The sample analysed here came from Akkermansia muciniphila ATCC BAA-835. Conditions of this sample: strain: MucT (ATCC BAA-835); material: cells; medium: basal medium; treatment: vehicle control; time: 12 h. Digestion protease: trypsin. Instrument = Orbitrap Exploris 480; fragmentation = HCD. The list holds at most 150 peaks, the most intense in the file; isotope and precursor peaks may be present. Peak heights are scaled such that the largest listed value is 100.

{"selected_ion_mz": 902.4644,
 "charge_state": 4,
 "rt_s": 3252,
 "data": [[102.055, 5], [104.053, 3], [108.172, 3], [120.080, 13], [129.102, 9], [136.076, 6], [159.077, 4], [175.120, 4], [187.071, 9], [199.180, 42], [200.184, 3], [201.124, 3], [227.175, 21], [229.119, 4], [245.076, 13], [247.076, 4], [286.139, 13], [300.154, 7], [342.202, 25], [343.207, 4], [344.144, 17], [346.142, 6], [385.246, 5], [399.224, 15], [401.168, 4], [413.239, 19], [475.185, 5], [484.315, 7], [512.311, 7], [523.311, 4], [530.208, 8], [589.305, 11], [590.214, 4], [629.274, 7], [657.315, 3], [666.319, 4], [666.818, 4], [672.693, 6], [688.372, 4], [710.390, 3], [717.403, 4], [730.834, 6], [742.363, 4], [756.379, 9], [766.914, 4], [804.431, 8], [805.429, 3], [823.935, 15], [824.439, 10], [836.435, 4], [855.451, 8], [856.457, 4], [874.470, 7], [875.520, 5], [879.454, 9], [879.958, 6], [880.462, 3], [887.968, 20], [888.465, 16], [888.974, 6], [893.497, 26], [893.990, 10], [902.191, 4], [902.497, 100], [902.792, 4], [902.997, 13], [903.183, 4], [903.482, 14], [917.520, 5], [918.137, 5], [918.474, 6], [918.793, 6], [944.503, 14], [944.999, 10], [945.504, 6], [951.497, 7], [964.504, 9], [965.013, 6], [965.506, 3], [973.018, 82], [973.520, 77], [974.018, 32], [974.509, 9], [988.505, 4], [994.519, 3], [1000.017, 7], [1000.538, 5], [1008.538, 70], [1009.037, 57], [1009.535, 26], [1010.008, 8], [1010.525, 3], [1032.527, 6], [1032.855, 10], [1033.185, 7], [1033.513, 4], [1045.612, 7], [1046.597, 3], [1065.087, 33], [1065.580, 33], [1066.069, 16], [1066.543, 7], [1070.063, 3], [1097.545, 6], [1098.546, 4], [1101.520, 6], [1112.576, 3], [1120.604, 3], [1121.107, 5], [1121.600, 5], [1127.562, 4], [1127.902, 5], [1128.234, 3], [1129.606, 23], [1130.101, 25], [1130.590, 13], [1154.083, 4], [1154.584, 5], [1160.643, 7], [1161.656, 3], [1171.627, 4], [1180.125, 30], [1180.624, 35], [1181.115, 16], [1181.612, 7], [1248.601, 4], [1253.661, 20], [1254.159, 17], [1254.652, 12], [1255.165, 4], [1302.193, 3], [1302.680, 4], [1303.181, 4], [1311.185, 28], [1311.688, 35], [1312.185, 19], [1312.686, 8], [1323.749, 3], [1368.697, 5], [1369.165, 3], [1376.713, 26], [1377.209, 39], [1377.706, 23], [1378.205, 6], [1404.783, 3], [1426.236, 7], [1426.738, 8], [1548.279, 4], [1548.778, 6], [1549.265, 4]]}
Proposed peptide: LLDAVDEVMDFTELAGLQNQMIDKLSKGQTQR, firm
Molecular formula: C154H256N42O53S2 | Precursor error: +6.0 ppm | Species: Akkermansia muciniphila | Residues whose order the peaks leave open: D6-E7, M21-I22, G28-Q31
Annotation:
y1+	175.120
y5+	589.305
y6+	717.403
y7+	804.431
y8+	917.520
y9+	1045.612
y9++	523.311
y10+	1160.643
y12+	1404.783
y13++	766.914
y14++	823.935
y15++	887.968
y16++	944.503
y17++	973.018
y18++	1008.538
y18+++	672.693
y19++	1065.087
y19+++	710.390
y20++	1129.606
y21++	1180.125
y22++	1253.661
y23++	1311.185
y24++	1376.713
y24+++	918.137
y25++	1426.236
y27++	1548.279
y27+++	1032.527
y30+++	1127.562
b2+	227.175
b3+	342.202
b4+	413.239
b5+	512.311
b7+	756.379
b8+	855.451
b10+	1101.520
b11+	1248.601
y15-NH3++	879.454
y17-NH3++	964.504
y18-NH3++	1000.017
y20-H2O++	1120.604
y20-NH3++	1121.107
y21-NH3++	1171.627
y23-H2O++	1302.193
a2+	199.180
a4+	385.246
a5+	484.315
internal-DA-CO	159.077
internal-DA	187.071
internal-LS	201.124
internal-LD	229.119
internal-DE	245.076
internal-MD	247.076
internal-DAV	286.139
internal-LDA	300.154
internal-VDE	344.144
internal-VMD	346.142
internal-LDAV	399.224
internal-DAVD	401.168
internal-DEVM	475.185
immonium E	102.055
immonium M	104.053
immonium F	120.080
a2+ iso1	200.184
b3+ iso1	343.207
y7+ iso1	805.429
y14++ iso1	824.439
b8+ iso1	856.457
y15-NH3++ iso1	879.958
y15-NH3++ iso2	880.462
y15++ iso1	888.465
y15++ iso2	888.974
y24+++ iso1	918.474
y16++ iso1	944.999
y16++ iso2	945.504
y17-NH3++ iso1	965.013
y17++ iso1	973.520
y17++ iso2	974.018
y18++ iso1	1009.037
y18++ iso2	1009.535
y27+++ iso1	1032.855
y27+++ iso2	1033.185
y27+++ iso3	1033.513
y19++ iso1	1065.580
y20-NH3++ iso1	1121.600
y30+++ iso1	1127.902
y30+++ iso2	1128.234
y20++ iso1	1130.101
y10+ iso1	1161.656
y21++ iso1	1180.624
y21++ iso2	1181.115
y21++ iso3	1181.612
y22++ iso1	1254.159
y22++ iso2	1254.652
y23++ iso1	1311.688
y23++ iso2	1312.185
y23++ iso3	1312.686
y24++ iso1	1377.209
y24++ iso2	1377.706
y24++ iso3	1378.205
y25++ iso1	1426.738
y27++ iso1	1548.778